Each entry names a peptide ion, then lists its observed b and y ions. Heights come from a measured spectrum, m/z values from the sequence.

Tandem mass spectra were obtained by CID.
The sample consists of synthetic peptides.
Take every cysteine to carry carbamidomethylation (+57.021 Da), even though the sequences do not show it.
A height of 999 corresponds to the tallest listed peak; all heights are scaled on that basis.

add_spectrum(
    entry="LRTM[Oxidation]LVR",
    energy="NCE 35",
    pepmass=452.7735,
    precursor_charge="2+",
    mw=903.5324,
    data=[(175.119,729,"y1"),(259.641,6,"b4++"),(267.657,3,"y4++"),(270.192,199,"b2"),(274.187,89,"y2"),(316.183,46,"b5++"),(365.718,14,"b6++"),(371.240,72,"b3"),(387.271,122,"y3"),(396.231,43,"y6++"),(518.276,74,"b4"),(534.307,51,"y4"),(631.360,234,"b5"),(635.354,441,"y5"),(730.428,999,"b6")]
)

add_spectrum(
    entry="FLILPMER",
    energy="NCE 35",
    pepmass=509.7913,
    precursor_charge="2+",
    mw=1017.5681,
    data=[(175.119,13,"y1"),(261.160,549,"b2"),(266.631,18,"y4++"),(304.162,6,"y2"),(323.173,2,"y5++"),(374.244,422,"b3"),(379.715,56,"y6++"),(435.202,66,"y3"),(436.257,40,"y7++"),(487.328,422,"b4"),(532.255,704,"y4"),(584.381,4,"b5"),(645.339,639,"y5"),(715.421,5,"b6"),(758.423,999,"y6"),(844.464,14,"b7"),(871.507,32,"y7")]
)

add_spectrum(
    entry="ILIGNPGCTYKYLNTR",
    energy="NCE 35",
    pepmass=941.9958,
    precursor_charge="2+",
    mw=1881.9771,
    data=[(276.167,11,"y2"),(340.259,11,"b3"),(390.210,48,"y3"),(397.281,8,"b4"),(503.294,88,"y4"),(511.324,57,"b5"),(608.377,11,"b6"),(609.321,8,"b11++"),(638.311,21,"y10++"),(665.398,19,"b7"),(666.357,260,"y5"),(686.838,595,"y11++"),(690.853,3,"b12++"),(743.859,114,"y12++"),(747.395,14,"b13++"),(772.370,347,"y13++"),(794.452,140,"y6"),(804.416,5,"b14++"),(825.429,30,"b8"),(828.912,713,"y14++"),(854.940,13,"b15++"),(885.454,226,"y15++"),(926.476,18,"b9"),(957.515,129,"y7"),(1058.563,145,"y8"),(1089.540,22,"b10"),(1217.635,46,"b11"),(1218.594,106,"y9"),(1275.615,116,"y10"),(1372.668,999,"y11"),(1380.698,70,"b12"),(1486.711,59,"y12"),(1493.782,51,"b13"),(1543.732,133,"y13"),(1607.825,28,"b14"),(1656.816,34,"y14"),(1708.873,19,"b15"),(1769.900,2,"y15")]
)

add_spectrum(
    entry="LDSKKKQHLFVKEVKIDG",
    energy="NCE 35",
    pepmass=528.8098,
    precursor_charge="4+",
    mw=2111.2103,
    data=[(191.066,37,"y2"),(229.118,86,"b2"),(234.150,1,"b6+++"),(266.160,3,"y5++"),(304.150,18,"y3"),(316.150,686,"b3"),(350.721,27,"b6++"),(360.217,8,"b9+++"),(383.229,24,"y10+++"),(394.729,91,"y7++"),(409.240,28,"b10+++"),(428.915,66,"y11+++"),(432.245,76,"y4"),(442.263,91,"b11+++"),(444.245,53,"b4"),(444.263,53,"y8++"),(471.601,25,"y12+++"),(483.280,147,"b8++"),(484.961,184,"b12+++"),(514.300,172,"y13+++"),(517.798,280,"y9++"),(531.314,10,"y5"),(539.822,38,"b9++"),(556.998,77,"y14+++"),(560.998,45,"b14+++"),(572.340,35,"b5"),(574.340,59,"y10++"),(599.696,63,"y15+++"),(603.696,236,"b15+++"),(613.356,120,"b10++"),(628.707,999,"y16+++"),(641.391,146,"b16+++"),(660.356,153,"y6"),(662.890,232,"b11++"),(679.733,106,"b17+++"),(700.435,40,"b6"),(706.898,230,"y12++"),(726.938,193,"b12++"),(788.451,45,"y7"),(791.459,21,"b13++"),(828.494,17,"b7"),(834.993,43,"y14++"),(840.993,11,"b14++"),(887.520,19,"y8"),(899.041,9,"y15++"),(905.041,12,"b15++"),(961.583,2,"b16++"),(965.553,6,"b8"),(1034.588,12,"y9"),(1078.637,7,"b9"),(1147.672,3,"y10"),(1225.705,1,"b10"),(1324.774,1,"b11")]
)

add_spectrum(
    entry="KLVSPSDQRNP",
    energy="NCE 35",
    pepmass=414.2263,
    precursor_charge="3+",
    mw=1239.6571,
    data=[(116.071,4,"y1"),(171.131,6,"b3++"),(193.611,1,"y3++"),(214.647,7,"b4++"),(230.114,23,"y2"),(242.186,21,"b2"),(257.640,85,"y4++"),(263.173,31,"b5++"),(306.689,139,"b6++"),(315.154,185,"y5++"),(341.255,200,"b3"),(358.670,38,"y6++"),(364.203,110,"b7++"),(386.215,208,"y3"),(407.196,54,"y7++"),(428.232,188,"b8++"),(428.287,188,"b4"),(450.712,138,"y8++"),(500.246,39,"y9++"),(506.283,84,"b9++"),(514.273,199,"y4"),(525.340,34,"b5"),(556.788,88,"y10++"),(563.304,999,"b10++"),(612.372,111,"b6"),(629.300,103,"y5"),(716.332,17,"y6"),(727.398,40,"b7"),(813.385,2,"y7"),(855.457,1,"b8"),(900.417,1,"y8"),(999.485,1,"y9")]
)

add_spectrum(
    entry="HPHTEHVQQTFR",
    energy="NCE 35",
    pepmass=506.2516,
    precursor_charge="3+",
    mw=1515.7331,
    data=[(175.119,13,"y1"),(186.593,1,"b3++"),(212.121,1,"y3++"),(235.119,404,"b2"),(237.116,5,"b4++"),(276.150,2,"y4++"),(301.638,5,"b5++"),(322.187,16,"y2"),(340.180,18,"y5++"),(370.167,82,"b6++"),(372.178,6,"b3"),(389.714,76,"y6++"),(419.701,53,"b7++"),(423.235,33,"y3"),(458.243,66,"y7++"),(473.226,10,"b4"),(483.731,23,"b8++"),(522.765,6,"y8++"),(547.760,11,"b9++"),(551.294,104,"y4"),(573.289,184,"y9++"),(598.284,6,"b10++"),(602.268,22,"b5"),(641.818,999,"y10++"),(671.818,3,"b11++"),(679.352,174,"y5"),(690.344,539,"y11++"),(739.327,43,"b6"),(778.421,52,"y6"),(838.395,7,"b7"),(915.480,12,"y7"),(966.454,1,"b8"),(1044.522,14,"y8"),(1145.570,7,"y9")]
)

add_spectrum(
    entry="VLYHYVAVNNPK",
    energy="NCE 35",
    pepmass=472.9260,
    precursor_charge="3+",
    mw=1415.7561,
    data=[(147.113,2,"y1"),(213.160,99,"b2"),(244.166,29,"y2"),(257.145,2,"b4++"),(286.164,26,"y5++"),(321.682,35,"y6++"),(338.676,17,"b5++"),(358.208,9,"y3"),(371.216,6,"y7++"),(376.223,3,"b3"),(388.211,132,"b6++"),(423.729,68,"b7++"),(452.748,14,"y8++"),(513.282,14,"b4"),(521.277,17,"y9++"),(530.285,7,"b9++"),(571.320,115,"y5"),(587.306,1,"b10++"),(602.809,999,"y10++"),(642.357,228,"y6"),(659.351,200,"y11++"),(676.345,24,"b5"),(741.425,21,"y7"),(775.414,31,"b6"),(846.451,35,"b7"),(904.489,19,"y8"),(945.519,1,"b8"),(1041.548,1,"y9")]
)